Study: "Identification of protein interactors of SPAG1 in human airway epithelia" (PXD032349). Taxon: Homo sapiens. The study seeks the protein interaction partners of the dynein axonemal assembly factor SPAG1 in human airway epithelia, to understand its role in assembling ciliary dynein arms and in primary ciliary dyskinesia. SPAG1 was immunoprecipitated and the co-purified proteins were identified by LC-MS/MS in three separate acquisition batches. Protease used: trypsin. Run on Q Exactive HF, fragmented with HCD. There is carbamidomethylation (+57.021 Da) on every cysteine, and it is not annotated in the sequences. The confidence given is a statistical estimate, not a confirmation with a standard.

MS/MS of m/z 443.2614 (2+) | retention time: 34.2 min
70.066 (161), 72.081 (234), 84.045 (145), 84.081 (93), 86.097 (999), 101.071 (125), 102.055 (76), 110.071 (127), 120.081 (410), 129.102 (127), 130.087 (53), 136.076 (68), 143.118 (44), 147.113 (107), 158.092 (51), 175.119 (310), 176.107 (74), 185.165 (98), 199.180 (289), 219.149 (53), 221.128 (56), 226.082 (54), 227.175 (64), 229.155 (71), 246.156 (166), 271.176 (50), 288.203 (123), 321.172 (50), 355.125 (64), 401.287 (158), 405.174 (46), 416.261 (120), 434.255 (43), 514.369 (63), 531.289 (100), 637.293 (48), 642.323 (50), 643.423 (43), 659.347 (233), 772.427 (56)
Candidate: QNEIILR (0.95)
Formula: C38H68N12O12 | Monoisotopic mass: 884.5080 Da | Precursor mass error: +0.3 ppm | Explained intensity: 43% | Observed mass: 884.508 Da | Residues whose order the peaks leave open: Q1-E3
Matched peaks: 86.097 -> imm. L/I, 175.119 -> y1, 401.287 -> y3, 84.045 -> imm. E-H2O, 101.071 -> a1, 288.203 -> y2, 102.055 -> imm. E, 355.125 -> b3-NH3, 514.369 -> y4, 226.082 -> b2-NH3, 158.092 -> y1-NH3, 271.176 -> y2-NH3, 434.255 -> precursor-H2O^2
Another precursor seems to contribute: LLQDQLR, 2+, precursor 443.26. Ions: 227.175 -> b2, 416.261 -> y3, 531.289 -> y4, 659.347 -> y5, 772.427 -> y6